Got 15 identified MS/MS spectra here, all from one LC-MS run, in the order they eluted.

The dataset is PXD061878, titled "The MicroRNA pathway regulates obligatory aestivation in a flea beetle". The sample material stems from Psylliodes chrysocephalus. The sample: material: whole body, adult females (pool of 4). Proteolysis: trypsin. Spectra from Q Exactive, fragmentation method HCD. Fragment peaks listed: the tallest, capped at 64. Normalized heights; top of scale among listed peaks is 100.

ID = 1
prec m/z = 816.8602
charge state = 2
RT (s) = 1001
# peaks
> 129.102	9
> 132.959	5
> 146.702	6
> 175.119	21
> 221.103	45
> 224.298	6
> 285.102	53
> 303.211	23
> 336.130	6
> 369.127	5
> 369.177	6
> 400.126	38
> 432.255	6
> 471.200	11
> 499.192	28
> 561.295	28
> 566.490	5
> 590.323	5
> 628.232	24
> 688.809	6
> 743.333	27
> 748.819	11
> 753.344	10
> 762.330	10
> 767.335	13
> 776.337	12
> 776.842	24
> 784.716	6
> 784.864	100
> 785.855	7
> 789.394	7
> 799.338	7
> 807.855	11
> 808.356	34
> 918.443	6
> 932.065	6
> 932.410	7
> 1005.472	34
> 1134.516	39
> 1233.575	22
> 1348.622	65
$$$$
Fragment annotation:
- 175.119: y1
- 221.103: b2-CH4SO
- 285.102: b2
- 303.211: y2
- 400.126: b3
- 432.255: y3
- 471.200: a4
- 499.192: b4
- 561.295: y4
- 628.232: b5
- 743.333: y12²⁺
- 789.394: y6
- 807.855: precursor-H2O²⁺
- 808.356: precursor-NH3²⁺
- 918.443: y7
- 1005.472: y8
- 1134.516: y9
- 1233.575: y10
- 1348.622: y11
Interpretation: M(+15.99)HDVESELDEEKR
ID confidence: almost certain
Elemental formula: C65H105N19O28S
Monoisotopic mass: 1631.7097 Da
Error: -2.4 ppm
Matched intensity: 66%
Precursor neutral mass: 1631.706 Da
Order taken from the database: L8-D9

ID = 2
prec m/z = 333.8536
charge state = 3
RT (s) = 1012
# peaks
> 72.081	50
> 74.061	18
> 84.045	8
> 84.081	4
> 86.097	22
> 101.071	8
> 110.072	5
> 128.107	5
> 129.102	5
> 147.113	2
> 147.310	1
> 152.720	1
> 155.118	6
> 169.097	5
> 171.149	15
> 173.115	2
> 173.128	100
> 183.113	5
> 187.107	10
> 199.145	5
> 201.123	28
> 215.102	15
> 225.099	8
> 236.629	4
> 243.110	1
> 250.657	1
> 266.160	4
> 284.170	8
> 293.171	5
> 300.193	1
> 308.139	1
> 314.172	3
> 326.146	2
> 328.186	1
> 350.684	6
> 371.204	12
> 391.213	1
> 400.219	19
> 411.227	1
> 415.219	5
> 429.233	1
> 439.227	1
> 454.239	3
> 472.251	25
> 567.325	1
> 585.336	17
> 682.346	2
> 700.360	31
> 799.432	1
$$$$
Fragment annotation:
- 72.081: immonium V
- 74.061: y1²⁺
- 84.081: immonium K-NH3
- 86.097: immonium L/I
- 110.072: immonium H
- 129.102: y1-H2O
- 147.113: y1
- 171.149: internal VV-CO
- 173.128: a2
- 183.113: b2-H2O
- 187.107: internal VD-CO
- 199.145: internal VV
- 201.123: b2
- 215.102: internal VD
- 225.099: internal SH
- 236.629: y4²⁺
- 266.160: y2-H2O
- 284.170: y2
- 293.171: y5²⁺
- 300.193: b3
- 314.172: internal VVD
- 326.146: internal TSH
- 328.186: internal VDI
- 350.684: y6²⁺
- 371.204: y3
- 391.213: y7-H2O²⁺
- 400.219: y7²⁺
- 415.219: b4
- 429.233: internal VDIT
- 439.227: internal ITSH
- 454.239: y4-H2O
- 472.251: y4
- 567.325: y5-H2O
- 585.336: y5
- 682.346: y6-H2O
- 700.360: y6
- 799.432: y7
Interpretation: TVVDITSHK
ID confidence: almost certain
Elemental formula: C43H74N12O15
Monoisotopic mass: 998.5397 Da
Error: -0.7 ppm
Matched intensity: 92%
Precursor neutral mass: 998.539 Da
Order taken from the database: T1-V2

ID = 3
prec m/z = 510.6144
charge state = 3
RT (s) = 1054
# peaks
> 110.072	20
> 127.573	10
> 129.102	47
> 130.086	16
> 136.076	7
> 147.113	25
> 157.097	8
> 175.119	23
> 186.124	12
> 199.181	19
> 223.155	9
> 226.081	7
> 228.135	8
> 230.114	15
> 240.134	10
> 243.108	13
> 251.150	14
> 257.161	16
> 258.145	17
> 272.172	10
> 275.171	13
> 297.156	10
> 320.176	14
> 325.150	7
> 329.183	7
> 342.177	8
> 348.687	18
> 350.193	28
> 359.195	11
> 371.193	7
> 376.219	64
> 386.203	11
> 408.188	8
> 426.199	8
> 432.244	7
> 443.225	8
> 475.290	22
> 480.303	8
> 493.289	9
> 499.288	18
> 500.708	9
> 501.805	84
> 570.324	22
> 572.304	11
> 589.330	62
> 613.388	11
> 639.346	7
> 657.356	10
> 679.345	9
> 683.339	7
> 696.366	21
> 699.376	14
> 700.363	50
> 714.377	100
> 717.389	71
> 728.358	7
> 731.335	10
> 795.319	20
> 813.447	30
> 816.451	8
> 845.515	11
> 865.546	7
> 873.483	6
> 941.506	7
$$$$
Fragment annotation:
- 129.102: y1-H2O
- 130.086: y1-NH3
- 147.113: y1
- 157.097: internal GV
- 228.135: internal VQ
- 230.114: internal TQ
- 240.134: b2-NH3
- 243.108: internal QN
- 257.161: b2
- 258.145: y2-NH3
- 275.171: y2
- 320.176: b6-H2O²⁺
- 329.183: b6²⁺
- 342.177: internal VQN
- 348.687: b7-H2O²⁺
- 350.193: y6-H2O²⁺
- 359.195: y6²⁺
- 371.193: internal QEL
- 376.219: y3
- 386.203: b3
- 443.225: internal QNVT
- 475.290: y4
- 499.288: b4
- 570.324: b5
- 572.304: y5-NH3
- 589.330: y5
- 639.346: b6-H2O
- 657.356: b6
- 696.366: b7-H2O
- 699.376: y6-H2O
- 700.363: y6-NH3
- 714.377: b7
- 717.389: y6
- 813.447: b8
- 816.451: y7
- 873.483: y8
- 941.506: b9
Interpretation: KQELASGVQNVTQK
ID confidence: almost certain
Elemental formula: C64H112N20O23
Monoisotopic mass: 1528.8209 Da
Error: +0.3 ppm
Matched intensity: 69%
Precursor neutral mass: 1528.821 Da
Order taken from the database: K1-Q2

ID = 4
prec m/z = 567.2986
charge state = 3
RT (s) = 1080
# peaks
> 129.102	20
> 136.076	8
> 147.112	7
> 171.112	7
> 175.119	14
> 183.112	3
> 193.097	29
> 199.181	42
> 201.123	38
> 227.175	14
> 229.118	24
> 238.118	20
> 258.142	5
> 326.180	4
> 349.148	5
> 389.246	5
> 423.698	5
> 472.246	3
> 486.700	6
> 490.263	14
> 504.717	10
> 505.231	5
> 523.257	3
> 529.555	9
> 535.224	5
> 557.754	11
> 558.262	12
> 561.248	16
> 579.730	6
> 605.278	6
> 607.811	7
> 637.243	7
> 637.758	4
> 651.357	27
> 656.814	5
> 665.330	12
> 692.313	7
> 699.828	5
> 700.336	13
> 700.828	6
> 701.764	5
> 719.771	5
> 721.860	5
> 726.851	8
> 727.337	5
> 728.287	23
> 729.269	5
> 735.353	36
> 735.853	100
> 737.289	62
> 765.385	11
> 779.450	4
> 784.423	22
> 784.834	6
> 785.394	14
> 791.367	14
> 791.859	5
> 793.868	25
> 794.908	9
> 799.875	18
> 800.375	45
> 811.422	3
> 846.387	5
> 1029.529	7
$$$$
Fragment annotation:
- 129.102: y1-H2O
- 136.076: immonium Y
- 147.112: y1
- 171.112: b2
- 258.142: b3
- 326.180: y7²⁺
- 607.811: y12²⁺
- 651.357: y7
- 656.814: y13-NH3²⁺
- 665.330: y13²⁺
- 721.860: y14²⁺
- 765.385: y15²⁺
- 779.450: y8
- 785.394: y16-NH3²⁺
- 1029.529: y10
Interpretation: IGSLDNASYKPGGGHVK
ID confidence: highly likely
Elemental formula: C74H118N22O24
Monoisotopic mass: 1698.8689 Da
Error: +3.0 ppm
Matched intensity: 16%
Precursor neutral mass: 1698.874 Da
Order taken from the database: I1-G2, N6-A7, S8-Y9, P11-V16

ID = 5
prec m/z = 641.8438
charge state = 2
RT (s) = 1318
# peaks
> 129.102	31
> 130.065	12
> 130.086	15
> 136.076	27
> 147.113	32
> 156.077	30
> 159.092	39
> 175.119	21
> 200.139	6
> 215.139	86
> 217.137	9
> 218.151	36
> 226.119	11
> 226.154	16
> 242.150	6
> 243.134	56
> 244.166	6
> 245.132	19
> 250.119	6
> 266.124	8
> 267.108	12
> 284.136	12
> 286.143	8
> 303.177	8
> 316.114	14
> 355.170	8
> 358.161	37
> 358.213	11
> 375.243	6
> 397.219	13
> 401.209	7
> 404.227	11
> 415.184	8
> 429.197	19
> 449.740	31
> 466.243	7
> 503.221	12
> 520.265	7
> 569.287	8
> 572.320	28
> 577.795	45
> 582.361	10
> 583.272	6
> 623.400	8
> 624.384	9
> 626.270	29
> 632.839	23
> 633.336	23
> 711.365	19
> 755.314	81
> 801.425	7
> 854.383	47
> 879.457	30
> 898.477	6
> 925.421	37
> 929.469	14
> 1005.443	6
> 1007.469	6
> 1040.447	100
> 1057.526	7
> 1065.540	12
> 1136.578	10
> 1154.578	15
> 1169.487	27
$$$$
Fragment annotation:
- 129.102: y1-H2O
- 130.086: y1-NH3
- 147.113: y1
- 159.092: immonium W
- 200.139: y2-H2O
- 218.151: y2
- 226.154: b2
- 404.227: y3
- 520.265: y9-H2O²⁺
- 569.287: y10-NH3²⁺
- 572.320: y5
- 577.795: y10²⁺
- 583.272: internal PQEEV
- 632.839: precursor-H2O²⁺
- 633.336: precursor-NH3²⁺
- 711.365: b6
- 879.457: b8
- 929.469: y8
- 1057.526: y9
- 1065.540: b9
- 1136.578: b10
- 1154.578: y10
Interpretation: KPQEEVPAWAK
ID confidence: almost certain
Elemental formula: C59H91N15O17
Monoisotopic mass: 1281.6717 Da
Error: +1.0 ppm
Matched intensity: 33%
Precursor neutral mass: 1281.673 Da
Order taken from the database: E4-V6, P7-A8
Another precursor seems to contribute: IEDAVEC(+57.02)YQR, 2+, precursor 641.79. Ions: y1 175.119, b2 243.134, y2 303.177, b3 358.161, b4 429.197, y3 466.243, y4 626.270, y5 755.314, y6 854.383, y7 925.421, y8 1040.447, y9 1169.487

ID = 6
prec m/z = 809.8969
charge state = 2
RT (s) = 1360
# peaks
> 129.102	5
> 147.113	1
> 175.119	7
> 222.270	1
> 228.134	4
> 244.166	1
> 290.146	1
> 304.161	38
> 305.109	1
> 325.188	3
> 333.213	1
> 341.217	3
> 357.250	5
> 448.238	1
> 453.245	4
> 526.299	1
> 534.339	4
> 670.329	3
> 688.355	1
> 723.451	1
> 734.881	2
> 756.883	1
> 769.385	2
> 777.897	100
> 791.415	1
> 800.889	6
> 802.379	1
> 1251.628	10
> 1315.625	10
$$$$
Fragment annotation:
- 175.119: y1
- 228.134: b3
- 304.161: y2
- 341.217: b4
- 526.299: b6
- 777.897: precursor-CH4SO²⁺
- 800.889: precursor-H2O²⁺
- 802.379: b8
- 1251.628: b12-CH4SO
- 1315.625: b12
Interpretation: AGVLGQM(+15.99)EELRDER
ID confidence: highly likely
Elemental formula: C65H111N21O25S
Monoisotopic mass: 1617.7781 Da
Error: +0.7 ppm
Matched intensity: 82%
Precursor neutral mass: 1617.779 Da
Order taken from the database: A1-V3, G5-Q6, M7-E8, E9-D12

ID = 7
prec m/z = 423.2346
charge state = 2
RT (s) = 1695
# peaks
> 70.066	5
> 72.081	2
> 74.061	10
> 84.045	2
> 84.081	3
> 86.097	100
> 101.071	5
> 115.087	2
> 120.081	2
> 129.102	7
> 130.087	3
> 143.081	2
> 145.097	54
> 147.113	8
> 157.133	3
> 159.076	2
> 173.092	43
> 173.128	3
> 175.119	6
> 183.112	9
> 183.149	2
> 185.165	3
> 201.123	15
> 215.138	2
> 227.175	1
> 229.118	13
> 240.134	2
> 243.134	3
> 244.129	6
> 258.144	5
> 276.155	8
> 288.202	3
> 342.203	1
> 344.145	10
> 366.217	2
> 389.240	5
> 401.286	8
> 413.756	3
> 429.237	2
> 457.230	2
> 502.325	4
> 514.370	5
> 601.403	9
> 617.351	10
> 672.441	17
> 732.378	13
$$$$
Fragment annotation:
- 84.045: immonium E-H2O
- 84.081: immonium K-NH3
- 86.097: immonium L/I
- 129.102: y1-H2O
- 130.087: y1-NH3
- 147.113: y1
- 201.123: a2
- 215.138: internal LE-CO
- 227.175: internal LL
- 229.118: b2
- 243.134: internal LE
- 258.144: y2-H2O
- 276.155: y2
- 342.203: internal DLL
- 344.145: b3
- 389.240: y3
- 429.237: a4
- 457.230: b4
- 502.325: y4
- 617.351: y5
- 732.378: y6
Interpretation: LDDLLEK
ID confidence: almost certain
Elemental formula: C37H64N8O14
Monoisotopic mass: 844.4542 Da
Error: +0.5 ppm
Matched intensity: 51%
Precursor neutral mass: 844.455 Da
Order taken from the database: none
Another precursor seems to contribute: TAASIILR, 2+, precursor 422.77. Ions: b2 173.092, y1 175.119, b3 244.129, y2 288.202, y3 401.286, y4 514.370, y5 601.403, y6 672.441

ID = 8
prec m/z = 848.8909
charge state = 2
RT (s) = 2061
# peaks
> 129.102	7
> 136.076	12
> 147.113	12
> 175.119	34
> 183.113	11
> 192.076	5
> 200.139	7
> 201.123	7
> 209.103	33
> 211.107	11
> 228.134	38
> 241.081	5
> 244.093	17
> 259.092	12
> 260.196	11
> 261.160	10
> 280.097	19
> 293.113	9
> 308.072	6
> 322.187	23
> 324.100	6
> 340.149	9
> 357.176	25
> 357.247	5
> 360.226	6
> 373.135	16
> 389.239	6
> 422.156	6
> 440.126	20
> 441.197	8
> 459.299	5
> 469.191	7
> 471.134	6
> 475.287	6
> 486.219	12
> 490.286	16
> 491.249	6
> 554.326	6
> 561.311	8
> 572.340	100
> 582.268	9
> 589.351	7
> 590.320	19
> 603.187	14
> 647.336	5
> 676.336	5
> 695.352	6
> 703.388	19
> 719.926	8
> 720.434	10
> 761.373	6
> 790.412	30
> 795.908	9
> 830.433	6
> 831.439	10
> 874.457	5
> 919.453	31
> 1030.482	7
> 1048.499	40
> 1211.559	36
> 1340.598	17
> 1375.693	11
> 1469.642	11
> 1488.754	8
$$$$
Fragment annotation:
- 129.102: y1-H2O
- 136.076: immonium Y
- 147.113: y1
- 200.139: a2
- 211.107: b2-NH3
- 228.134: b2
- 241.081: internal EE-H2O
- 244.093: internal NE
- 259.092: internal EE
- 260.196: y2
- 293.113: internal EY
- 340.149: b3-NH3
- 357.176: b3
- 373.135: internal NEE
- 422.156: internal EEY
- 469.191: b4-NH3
- 475.287: y5
- 486.219: b4
- 554.326: y6-H2O
- 572.340: y6
- 790.412: y8
- 919.453: y9
- 1030.482: y10-H2O
- 1048.499: y10
- 1211.559: y11
- 1340.598: y12
- 1469.642: y13
Interpretation: LNEEYEESMPGGTLK
ID confidence: almost certain
Elemental formula: C72H113N17O28S
Monoisotopic mass: 1695.7662 Da
Error: +0.6 ppm
Matched intensity: 56%
Precursor neutral mass: 1695.767 Da
Order taken from the database: L1-N2, S8-M9, G11-T13

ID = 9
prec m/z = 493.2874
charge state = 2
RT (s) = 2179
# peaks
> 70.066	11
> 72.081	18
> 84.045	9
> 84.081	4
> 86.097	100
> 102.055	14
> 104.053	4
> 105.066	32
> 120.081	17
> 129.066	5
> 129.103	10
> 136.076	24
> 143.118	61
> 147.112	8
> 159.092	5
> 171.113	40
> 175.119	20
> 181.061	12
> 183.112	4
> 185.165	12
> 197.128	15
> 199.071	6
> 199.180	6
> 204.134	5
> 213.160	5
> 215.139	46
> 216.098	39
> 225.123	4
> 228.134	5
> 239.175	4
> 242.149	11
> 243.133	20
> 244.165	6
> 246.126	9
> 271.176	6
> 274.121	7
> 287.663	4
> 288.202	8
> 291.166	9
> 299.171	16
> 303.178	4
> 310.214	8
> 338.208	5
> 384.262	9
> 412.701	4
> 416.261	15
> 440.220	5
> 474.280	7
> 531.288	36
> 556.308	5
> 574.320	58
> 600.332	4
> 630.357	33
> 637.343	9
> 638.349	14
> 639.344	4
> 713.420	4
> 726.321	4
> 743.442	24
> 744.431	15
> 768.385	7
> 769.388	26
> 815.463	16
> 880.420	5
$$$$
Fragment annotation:
- 72.081: immonium V
- 84.045: immonium E-H2O
- 86.097: immonium L/I
- 102.055: a1
- 175.119: y1
- 215.139: a2
- 225.123: b2-H2O
- 243.133: b2
- 303.178: y2
- 338.208: b3-H2O
- 416.261: y3
- 531.288: y4
- 630.357: y5
- 743.442: y6
Interpretation: EIIVDLQR
ID confidence: almost certain
Elemental formula: C43H76N12O14
Monoisotopic mass: 984.5604 Da
Error: -0.2 ppm
Matched intensity: 36%
Precursor neutral mass: 984.560 Da
Order taken from the database: E1-I2

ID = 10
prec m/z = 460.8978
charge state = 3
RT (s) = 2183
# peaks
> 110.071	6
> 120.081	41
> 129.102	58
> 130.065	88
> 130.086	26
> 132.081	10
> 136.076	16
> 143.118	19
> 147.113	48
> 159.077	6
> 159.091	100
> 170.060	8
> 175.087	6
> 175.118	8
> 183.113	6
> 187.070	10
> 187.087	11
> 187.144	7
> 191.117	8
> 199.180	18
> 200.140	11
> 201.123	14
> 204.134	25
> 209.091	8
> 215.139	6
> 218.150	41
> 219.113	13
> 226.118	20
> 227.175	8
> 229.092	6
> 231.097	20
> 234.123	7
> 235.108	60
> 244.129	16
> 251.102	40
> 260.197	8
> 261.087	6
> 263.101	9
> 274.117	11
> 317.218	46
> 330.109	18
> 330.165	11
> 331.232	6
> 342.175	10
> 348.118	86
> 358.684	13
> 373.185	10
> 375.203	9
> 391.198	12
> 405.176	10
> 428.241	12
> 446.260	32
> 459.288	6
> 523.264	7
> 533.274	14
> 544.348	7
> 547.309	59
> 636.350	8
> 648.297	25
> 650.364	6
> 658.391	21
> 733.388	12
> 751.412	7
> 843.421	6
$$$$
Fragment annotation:
- 120.081: immonium F
- 129.102: y1-H2O
- 130.086: y1-NH3
- 147.113: y1
- 159.077: internal AD-CO
- 159.091: immonium W
- 187.070: internal AD
- 191.117: internal FA-CO
- 200.140: y2-H2O
- 201.123: y2-NH3
- 218.150: y2
- 219.113: internal FA
- 226.118: b2-H2O
- 231.097: internal TE
- 244.129: b2
- 317.218: y3
- 330.165: internal TEV
- 358.684: y6-NH3²⁺
- 373.185: b3-H2O
- 391.198: b3
- 405.176: internal FAAD
- 446.260: y4
- 533.274: b5
- 547.309: y5
- 648.297: b6
- 733.388: y6
Interpretation: DKFAADWTEVAK
ID confidence: almost certain
Elemental formula: C63H93N15O20
Monoisotopic mass: 1379.6721 Da
Error: -0.4 ppm
Matched intensity: 53%
Precursor neutral mass: 1379.672 Da
Order taken from the database: D1-K2

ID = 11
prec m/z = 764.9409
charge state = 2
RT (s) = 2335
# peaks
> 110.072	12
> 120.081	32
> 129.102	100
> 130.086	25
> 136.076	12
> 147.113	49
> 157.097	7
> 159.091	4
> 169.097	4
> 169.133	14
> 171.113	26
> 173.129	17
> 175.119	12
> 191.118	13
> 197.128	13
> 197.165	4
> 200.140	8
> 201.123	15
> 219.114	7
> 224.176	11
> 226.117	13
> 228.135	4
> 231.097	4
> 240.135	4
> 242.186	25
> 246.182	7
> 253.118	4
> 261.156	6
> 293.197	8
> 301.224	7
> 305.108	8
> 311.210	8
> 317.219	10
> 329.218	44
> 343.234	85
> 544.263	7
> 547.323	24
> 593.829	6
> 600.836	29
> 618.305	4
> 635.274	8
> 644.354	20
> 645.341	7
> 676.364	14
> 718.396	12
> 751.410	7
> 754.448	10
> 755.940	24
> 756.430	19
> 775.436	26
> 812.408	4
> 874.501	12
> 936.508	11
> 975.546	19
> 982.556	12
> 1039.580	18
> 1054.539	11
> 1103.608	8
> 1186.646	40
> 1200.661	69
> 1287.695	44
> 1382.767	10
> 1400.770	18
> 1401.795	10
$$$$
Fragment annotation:
- 120.081: immonium F
- 129.102: y1-H2O
- 130.086: y1-NH3
- 147.113: y1
- 169.133: internal PV-CO
- 173.129: internal LS-CO
- 197.128: internal PV
- 201.123: internal LS
- 224.176: b2-H2O
- 226.117: internal PQ
- 242.186: b2
- 246.182: y2
- 301.224: a3
- 311.210: b3-H2O
- 329.218: b3
- 343.234: y3
- 547.323: y5
- 593.829: b11²⁺
- 600.836: y11²⁺
- 644.354: y12²⁺
- 676.364: y6
- 754.448: b7
- 755.940: precursor-H2O²⁺
- 756.430: precursor-NH3²⁺
- 775.436: y7
- 874.501: y8
- 975.546: y9
- 982.556: b9
- 1039.580: b10
- 1103.608: y10
- 1186.646: b11
- 1200.661: y11
- 1287.695: y12
- 1382.767: b13
- 1400.770: y13
Interpretation: KLSPQTVVEGFPVK
ID confidence: almost certain
Elemental formula: C71H117N17O20
Monoisotopic mass: 1527.8661 Da
Error: +0.8 ppm
Matched intensity: 79%
Precursor neutral mass: 1527.867 Da
Order taken from the database: none

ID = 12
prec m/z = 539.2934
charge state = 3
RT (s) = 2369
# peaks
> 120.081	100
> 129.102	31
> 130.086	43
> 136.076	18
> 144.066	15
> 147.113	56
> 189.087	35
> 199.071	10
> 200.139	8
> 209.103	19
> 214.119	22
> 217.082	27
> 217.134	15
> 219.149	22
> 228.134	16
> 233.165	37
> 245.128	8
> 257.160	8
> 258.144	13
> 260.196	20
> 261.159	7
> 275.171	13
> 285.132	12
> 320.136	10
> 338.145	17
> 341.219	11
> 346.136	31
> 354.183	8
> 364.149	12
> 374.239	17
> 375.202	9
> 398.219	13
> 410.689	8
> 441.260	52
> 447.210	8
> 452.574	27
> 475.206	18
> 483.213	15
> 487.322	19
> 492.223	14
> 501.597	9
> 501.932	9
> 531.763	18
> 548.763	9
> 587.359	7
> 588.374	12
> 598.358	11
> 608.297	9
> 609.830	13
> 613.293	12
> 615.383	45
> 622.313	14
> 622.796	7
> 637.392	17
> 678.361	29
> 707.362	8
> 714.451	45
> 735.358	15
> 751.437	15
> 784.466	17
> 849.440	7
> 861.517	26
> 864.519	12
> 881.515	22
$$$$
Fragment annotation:
- 120.081: immonium F
- 129.102: y1-H2O
- 130.086: y1-NH3
- 136.076: immonium Y
- 147.113: y1
- 233.165: a2
- 260.196: y2
- 261.159: b2
- 320.136: internal HAE-H2O
- 338.145: internal HAE
- 398.219: b3
- 441.260: y7²⁺
- 452.574: y11³⁺
- 475.206: internal HAEH
- 501.597: y12³⁺
- 501.932: y12³⁺ isotope
- 531.763: b9-H2O²⁺
- 609.830: y10²⁺
- 613.293: b10-H2O²⁺
- 637.392: y5
- 678.361: y11²⁺
- 707.362: a6
- 735.358: b6
- 784.466: y6
- 881.515: y7
Interpretation: LFHAEHPFTYLIK
ID confidence: almost certain
Elemental formula: C80H114N18O18
Monoisotopic mass: 1614.8558 Da
Error: +1.6 ppm
Matched intensity: 50%
Precursor neutral mass: 1614.858 Da
Order taken from the database: A4-H6, T9-L11

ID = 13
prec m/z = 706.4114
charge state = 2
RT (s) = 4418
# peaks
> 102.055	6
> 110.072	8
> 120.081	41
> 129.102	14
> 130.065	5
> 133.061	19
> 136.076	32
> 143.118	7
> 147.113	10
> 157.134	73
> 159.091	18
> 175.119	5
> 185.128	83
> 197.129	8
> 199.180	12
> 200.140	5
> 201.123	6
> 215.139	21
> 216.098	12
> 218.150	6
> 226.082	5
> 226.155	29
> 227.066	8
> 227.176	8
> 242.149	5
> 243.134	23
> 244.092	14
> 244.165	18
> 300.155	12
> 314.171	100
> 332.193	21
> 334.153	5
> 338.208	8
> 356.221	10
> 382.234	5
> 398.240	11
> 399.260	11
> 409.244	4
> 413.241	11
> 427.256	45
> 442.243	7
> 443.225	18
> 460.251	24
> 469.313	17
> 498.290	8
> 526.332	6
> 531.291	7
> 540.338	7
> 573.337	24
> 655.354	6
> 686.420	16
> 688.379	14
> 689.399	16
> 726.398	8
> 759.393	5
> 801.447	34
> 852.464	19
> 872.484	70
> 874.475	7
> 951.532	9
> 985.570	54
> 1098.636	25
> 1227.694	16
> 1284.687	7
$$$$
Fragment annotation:
- 102.055: immonium E
- 129.102: y1-H2O
- 147.113: y1
- 157.134: a2
- 185.128: b2
- 199.180: internal IL-CO
- 200.140: y2-H2O
- 201.123: y2-NH3
- 215.139: internal IE-CO
- 218.150: y2
- 227.176: internal IL
- 242.149: internal IQ
- 243.134: internal IE
- 300.155: internal LAD
- 314.171: b3
- 332.193: y3
- 399.260: a4
- 409.244: b4-H2O
- 413.241: internal ILAD
- 427.256: b4
- 442.243: y4-H2O
- 443.225: y4-NH3
- 460.251: y4
- 540.338: b5
- 573.337: y5
- 686.420: y6
- 726.398: b7
- 801.447: y7
- 872.484: y8
- 985.570: y9
- 1227.694: y11
Interpretation: AIEILADIIQNAK
ID confidence: almost certain
Elemental formula: C63H110N16O20
Monoisotopic mass: 1410.8082 Da
Error: +0.0 ppm
Matched intensity: 65%
Precursor neutral mass: 1410.808 Da
Order taken from the database: A1-I2

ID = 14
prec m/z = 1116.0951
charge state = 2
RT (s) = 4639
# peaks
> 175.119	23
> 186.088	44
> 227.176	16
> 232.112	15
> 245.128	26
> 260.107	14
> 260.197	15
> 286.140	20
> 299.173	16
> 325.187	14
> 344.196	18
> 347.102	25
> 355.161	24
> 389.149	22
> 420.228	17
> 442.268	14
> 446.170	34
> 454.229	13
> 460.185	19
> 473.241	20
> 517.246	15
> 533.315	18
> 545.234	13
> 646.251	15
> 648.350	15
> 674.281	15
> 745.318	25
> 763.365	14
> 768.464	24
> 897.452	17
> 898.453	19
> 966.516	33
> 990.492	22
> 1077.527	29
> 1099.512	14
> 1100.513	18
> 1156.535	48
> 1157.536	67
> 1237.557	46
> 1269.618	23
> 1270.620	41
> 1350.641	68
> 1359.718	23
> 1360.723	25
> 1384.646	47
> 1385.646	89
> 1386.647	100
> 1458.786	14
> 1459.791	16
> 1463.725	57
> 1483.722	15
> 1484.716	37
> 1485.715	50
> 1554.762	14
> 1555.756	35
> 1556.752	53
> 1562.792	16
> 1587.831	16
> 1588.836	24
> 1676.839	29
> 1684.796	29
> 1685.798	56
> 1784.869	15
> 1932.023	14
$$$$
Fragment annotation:
- 227.176: b2
- 260.197: y2
- 286.140: internal GID
- 389.149: internal DLC(+57.02)
- 420.228: y3
- 533.315: y4
- 763.365: y6
- 768.464: b8
- 990.492: y9
- 1077.527: y10
- 1237.557: y11
- 1350.641: y12
- 1463.725: y13
- 1562.792: y14
- 1676.839: y15
Interpretation: ILATGVNVILC(+57.02)SGGIDDLC(+57.02)LK
ID confidence: almost certain
Elemental formula: C96H167N25O31S2
Monoisotopic mass: 2230.1701 Da
Error: +2.5 ppm
Matched intensity: 23%
Precursor neutral mass: 2230.176 Da
Order taken from the database: A3-V6, G13-I15, L20-K21

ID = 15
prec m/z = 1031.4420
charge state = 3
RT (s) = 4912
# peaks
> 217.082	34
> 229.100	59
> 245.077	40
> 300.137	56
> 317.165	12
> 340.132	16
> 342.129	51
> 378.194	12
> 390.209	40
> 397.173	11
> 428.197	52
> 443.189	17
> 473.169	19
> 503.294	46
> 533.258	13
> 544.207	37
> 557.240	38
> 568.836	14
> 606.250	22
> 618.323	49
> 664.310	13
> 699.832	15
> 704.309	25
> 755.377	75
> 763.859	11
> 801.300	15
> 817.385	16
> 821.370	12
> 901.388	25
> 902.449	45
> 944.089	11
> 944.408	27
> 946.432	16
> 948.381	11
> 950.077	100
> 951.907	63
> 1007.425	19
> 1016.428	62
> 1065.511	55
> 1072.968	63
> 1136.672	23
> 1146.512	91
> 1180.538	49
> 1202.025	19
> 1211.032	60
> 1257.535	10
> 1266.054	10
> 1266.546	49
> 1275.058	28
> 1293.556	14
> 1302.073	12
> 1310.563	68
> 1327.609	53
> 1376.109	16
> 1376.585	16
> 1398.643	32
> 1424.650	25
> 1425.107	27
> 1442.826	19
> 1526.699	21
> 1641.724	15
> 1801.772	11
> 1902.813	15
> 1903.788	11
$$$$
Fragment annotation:
- 217.082: a2
- 229.100: internal PM
- 245.077: b2
- 300.137: internal PMA
- 342.129: b3
- 378.194: y6²⁺
- 390.209: y3
- 428.197: internal PMAQ
- 473.169: b4
- 503.294: y4
- 533.258: y8²⁺
- 544.207: b5
- 557.240: internal PMAQE
- 618.323: y5
- 664.310: y10²⁺
- 699.832: y11²⁺
- 704.309: internal PMAQEF
- 755.377: y6
- 763.859: y12²⁺
- 801.300: b7
- 821.370: y13²⁺
- 901.388: y14²⁺
- 902.449: y7
- 948.381: b8
- 950.077: y23³⁺
- 951.907: y15²⁺
- 1007.425: y16-H2O²⁺
- 1016.428: y16²⁺
- 1065.511: y8
- 1072.968: y17²⁺
- 1146.512: y18²⁺
- 1180.538: y9
- 1202.025: y19-H2O²⁺
- 1211.032: y19²⁺
- 1266.054: y20-H2O²⁺
- 1266.546: y20-NH3²⁺
- 1275.058: y20²⁺
- 1302.073: y21-NH3²⁺
- 1310.563: y21²⁺
- 1327.609: y10
- 1376.109: y22²⁺
- 1398.643: y11
- 1526.699: y12
- 1641.724: y13
- 1801.772: y14
- 1902.813: y15
Interpretation: DEPMAQEFLETC(+57.02)DQAFDYFHDLSQR
ID confidence: almost certain
Elemental formula: C134H190N34O47S2
Monoisotopic mass: 3091.2964 Da
Error: +2.5 ppm
Matched intensity: 85%
Precursor neutral mass: 3091.304 Da
Order taken from the database: D1-E2, S23-R25